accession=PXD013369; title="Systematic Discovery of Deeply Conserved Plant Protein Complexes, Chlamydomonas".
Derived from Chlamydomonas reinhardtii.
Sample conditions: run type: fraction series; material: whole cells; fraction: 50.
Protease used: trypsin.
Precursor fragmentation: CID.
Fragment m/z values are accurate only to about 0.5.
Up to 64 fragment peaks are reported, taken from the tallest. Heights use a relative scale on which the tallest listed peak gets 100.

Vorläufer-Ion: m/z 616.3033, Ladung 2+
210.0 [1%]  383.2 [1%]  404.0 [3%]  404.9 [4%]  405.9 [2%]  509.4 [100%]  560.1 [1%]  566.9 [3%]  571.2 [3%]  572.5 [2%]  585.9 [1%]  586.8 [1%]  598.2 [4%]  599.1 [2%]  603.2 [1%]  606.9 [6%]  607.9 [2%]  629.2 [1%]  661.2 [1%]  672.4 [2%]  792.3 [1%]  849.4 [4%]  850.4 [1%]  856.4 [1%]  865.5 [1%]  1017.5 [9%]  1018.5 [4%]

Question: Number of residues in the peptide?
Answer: 11 residues in total.

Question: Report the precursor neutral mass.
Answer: The neutral mass is 1230.592 Da, from (m/z − 1.00728) × 2.

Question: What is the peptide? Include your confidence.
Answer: VDPAGYYVGYK
Confidence in the match: near certain
Other possibilities: nothing close

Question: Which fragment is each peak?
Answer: 849.4 y7+, 1017.5 y9+, 509.4 y9++, 566.9 y10++, 383.2 b4+, 850.4 y7+ M+1, 1018.5 y9+ M+1